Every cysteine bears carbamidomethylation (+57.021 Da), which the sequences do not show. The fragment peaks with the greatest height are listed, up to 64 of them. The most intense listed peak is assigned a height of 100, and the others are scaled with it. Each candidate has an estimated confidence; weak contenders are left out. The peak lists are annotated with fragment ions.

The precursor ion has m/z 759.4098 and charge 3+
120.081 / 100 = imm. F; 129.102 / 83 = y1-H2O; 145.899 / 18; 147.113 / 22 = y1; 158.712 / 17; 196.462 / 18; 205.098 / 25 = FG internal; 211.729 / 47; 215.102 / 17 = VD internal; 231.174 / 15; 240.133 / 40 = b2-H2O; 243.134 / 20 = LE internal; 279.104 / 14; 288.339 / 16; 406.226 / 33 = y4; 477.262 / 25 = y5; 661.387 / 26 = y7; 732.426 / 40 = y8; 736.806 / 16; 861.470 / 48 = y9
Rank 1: EKNVDKDVVFGALEAALASATK
Assignment confidence: fairly high, 90%
PTMs: none
Explained intensity: 75%
Bond coverage: 6 of 21
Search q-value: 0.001
Source protein: Transcription termination/antitermination protein NusA (nusA, Q0K9B8)
Residues: 15-36
Precursor neutral mass: 2275.208 Da

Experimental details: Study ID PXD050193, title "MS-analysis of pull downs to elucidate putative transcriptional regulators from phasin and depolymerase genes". The sample was taken from Cupriavidus necator H16. The protease used was trypsin. The data come from Q Exactive HF. Where isotope peaks gave a fragment's charge, it was converted to its singly charged m/z.